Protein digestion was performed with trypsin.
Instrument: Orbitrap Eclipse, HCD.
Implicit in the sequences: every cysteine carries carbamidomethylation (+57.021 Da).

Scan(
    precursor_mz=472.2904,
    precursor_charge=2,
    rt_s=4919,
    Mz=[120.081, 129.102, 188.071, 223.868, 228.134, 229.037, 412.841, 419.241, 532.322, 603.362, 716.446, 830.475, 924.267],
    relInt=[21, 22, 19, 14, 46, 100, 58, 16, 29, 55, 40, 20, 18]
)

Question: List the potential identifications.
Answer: LNLALFPR [near certain, 99%]

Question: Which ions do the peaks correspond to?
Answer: imm(F) at 120.081; b2 at 228.134; y3 at 419.241; y4 at 532.322; y5 at 603.362; y6 at 716.446

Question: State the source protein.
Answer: Leucine-rich repeat transmembrane neuronal protein 3 (LRRTM3, Q86VH5), residues 220 to 227.

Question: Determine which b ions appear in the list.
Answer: b2.

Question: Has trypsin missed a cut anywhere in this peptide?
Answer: No missed sites.

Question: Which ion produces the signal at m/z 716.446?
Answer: The annotation at m/z 716.446 is y6, which stands for the last 6 residues (LALFPR), charge 1+.